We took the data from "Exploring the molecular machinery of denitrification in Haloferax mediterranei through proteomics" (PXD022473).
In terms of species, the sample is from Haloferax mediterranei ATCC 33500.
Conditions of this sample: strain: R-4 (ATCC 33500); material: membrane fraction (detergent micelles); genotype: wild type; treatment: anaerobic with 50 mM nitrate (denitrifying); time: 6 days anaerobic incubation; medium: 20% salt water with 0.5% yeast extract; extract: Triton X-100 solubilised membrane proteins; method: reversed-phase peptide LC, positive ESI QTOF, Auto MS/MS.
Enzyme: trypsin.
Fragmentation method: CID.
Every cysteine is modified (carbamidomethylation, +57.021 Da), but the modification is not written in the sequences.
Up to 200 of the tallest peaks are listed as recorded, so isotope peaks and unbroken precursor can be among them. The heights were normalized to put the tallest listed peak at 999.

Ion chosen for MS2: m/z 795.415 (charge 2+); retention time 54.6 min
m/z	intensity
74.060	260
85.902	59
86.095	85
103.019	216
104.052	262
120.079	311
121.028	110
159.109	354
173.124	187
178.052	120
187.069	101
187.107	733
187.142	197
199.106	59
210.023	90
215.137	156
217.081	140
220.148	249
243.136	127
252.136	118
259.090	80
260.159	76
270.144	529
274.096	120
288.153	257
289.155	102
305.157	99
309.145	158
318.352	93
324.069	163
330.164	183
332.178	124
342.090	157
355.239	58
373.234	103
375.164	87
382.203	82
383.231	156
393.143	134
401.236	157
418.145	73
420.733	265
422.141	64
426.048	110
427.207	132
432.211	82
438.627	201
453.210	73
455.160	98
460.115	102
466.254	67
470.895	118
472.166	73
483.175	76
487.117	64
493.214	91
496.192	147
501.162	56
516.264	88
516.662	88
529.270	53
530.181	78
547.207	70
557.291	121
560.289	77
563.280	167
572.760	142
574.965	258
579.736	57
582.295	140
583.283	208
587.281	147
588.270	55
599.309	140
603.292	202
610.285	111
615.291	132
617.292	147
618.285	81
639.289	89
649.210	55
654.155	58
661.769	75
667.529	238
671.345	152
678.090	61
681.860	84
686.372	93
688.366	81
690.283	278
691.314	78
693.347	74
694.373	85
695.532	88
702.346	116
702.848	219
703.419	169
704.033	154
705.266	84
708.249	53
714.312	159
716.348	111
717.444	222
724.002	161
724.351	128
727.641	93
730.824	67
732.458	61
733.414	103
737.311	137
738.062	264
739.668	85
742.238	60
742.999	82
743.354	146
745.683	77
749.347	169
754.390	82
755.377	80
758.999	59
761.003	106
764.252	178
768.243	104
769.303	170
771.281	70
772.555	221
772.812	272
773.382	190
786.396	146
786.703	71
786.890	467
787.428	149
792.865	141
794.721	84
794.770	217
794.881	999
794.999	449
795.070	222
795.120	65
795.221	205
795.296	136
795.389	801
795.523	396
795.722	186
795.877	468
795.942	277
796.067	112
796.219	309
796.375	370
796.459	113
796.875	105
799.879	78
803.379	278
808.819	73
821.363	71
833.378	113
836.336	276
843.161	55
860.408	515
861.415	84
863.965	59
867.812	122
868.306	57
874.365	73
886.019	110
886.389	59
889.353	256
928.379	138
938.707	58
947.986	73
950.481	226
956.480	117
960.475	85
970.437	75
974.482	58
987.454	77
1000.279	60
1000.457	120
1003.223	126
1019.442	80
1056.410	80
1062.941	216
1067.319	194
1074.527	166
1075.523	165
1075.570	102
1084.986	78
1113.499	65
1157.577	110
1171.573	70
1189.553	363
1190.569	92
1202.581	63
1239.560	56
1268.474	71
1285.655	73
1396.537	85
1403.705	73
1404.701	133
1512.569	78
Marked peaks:
ion	m/z
y6	560.289
y7	688.366
y8	803.379
y9	860.408
y11	1074.527
y12	1189.553
y14	1403.705
y14 2+	702.346
b2	187.107
b3	288.153
b4	401.236
b5	516.264
b8	787.428
y7-NH3	671.345
y10-NH3	956.480
y14-H2O 2+	693.347
b3-H2O	270.144
b4-H2O	383.231
b6-H2O	599.309
a2	159.109
a3	260.159
prec-H2O 2+	786.396
prec-NH3 2+	786.890
int TID	330.164
Imm-T	74.060
Imm-L/I	86.095
b3 isotope	289.155
y9 isotope	861.415
y11 isotope	1075.523
Likeliest peptide: SVTIDTLGDQGDGIAK (strong)
Modifications: none
Chemical formula: C66H112N18O27
Monoisotopic mass: 1588.7944 Da
Explained intensity: 21%
Protein match: TRAM domain-containing protein (HFX_5182, I3R9V6)
Taxon: Haloferax mediterranei